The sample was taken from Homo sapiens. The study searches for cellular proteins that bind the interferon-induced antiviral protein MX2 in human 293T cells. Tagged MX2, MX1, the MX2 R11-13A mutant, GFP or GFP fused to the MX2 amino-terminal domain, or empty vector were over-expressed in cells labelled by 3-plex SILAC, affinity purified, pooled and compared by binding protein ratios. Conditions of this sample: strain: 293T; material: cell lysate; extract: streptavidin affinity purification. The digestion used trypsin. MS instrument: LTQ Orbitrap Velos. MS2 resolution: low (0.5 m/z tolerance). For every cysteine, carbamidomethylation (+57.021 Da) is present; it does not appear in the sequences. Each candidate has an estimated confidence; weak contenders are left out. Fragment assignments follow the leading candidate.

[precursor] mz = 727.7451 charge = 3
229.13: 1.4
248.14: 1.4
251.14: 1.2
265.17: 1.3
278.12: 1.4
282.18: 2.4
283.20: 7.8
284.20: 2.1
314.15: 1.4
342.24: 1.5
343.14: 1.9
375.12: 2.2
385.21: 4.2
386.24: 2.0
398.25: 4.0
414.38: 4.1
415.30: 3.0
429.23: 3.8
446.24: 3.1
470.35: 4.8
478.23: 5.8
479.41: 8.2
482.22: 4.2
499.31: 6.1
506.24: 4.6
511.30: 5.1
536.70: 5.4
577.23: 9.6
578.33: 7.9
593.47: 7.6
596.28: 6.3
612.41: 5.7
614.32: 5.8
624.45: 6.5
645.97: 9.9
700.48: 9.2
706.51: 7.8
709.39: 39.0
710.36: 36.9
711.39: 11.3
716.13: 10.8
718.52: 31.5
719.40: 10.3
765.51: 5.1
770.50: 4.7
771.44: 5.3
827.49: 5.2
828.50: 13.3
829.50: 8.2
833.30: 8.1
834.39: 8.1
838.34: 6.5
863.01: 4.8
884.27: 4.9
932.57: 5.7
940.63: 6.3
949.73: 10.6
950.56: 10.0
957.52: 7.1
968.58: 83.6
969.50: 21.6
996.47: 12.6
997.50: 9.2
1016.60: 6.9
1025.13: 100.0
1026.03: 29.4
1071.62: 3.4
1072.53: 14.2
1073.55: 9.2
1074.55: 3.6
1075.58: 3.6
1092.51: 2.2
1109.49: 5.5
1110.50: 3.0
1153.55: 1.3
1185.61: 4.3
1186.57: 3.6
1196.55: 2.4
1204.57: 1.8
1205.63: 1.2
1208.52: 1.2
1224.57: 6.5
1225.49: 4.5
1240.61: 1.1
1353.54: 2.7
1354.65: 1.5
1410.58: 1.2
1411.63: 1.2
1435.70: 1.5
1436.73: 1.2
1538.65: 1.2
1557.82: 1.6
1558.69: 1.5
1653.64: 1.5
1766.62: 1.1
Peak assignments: [(1025.13, "y19++"), (968.58, "y18++"), (709.39, "y12-H2O++"), (718.52, "y12++"), (1072.53, "y9"), (828.50, "y7"), (996.47, "b10"), (949.73, "b18++"), (645.97, "y18+++"), (997.50, "b10 isotope"), (1073.55, "y9 isotope"), (479.41, "y8++ or y12+++"), (829.50, "y7 isotope"), (833.30, "b9"), (283.20, "y2"), (593.47, "y10++"), (957.52, "y8"), (1224.57, "b12"), (624.45, "y5"), (614.32, "b7-NH3"), (1109.49, "b11"), (536.70, "y9++"), (771.44, "y6"), (511.30, "y4"), (770.50, "b15-H2O++"), (1225.49, "b12 isotope"), (1185.61, "y10"), (398.25, "y3"), (429.23, "b5-H2O"), (1186.57, "y10 isotope"), (1110.50, "b11 isotope"), (1353.54, "b13"), (1092.51, "b11-NH3"), (1354.65, "b13 isotope"), (1435.70, "y12"), (1411.63, "b14 isotope"), (1410.58, "b14"), (1436.73, "y12 isotope")]
Possible peptides:
#1 K[+4.0251]LGGSLADSYLDEGFLLDK[+4.0251]K[+4.0251]: 99%
Error: +0.8 ppm
Share of listed intensity explained: 59%
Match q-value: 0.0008
Precursor neutral mass: 2180.213 Da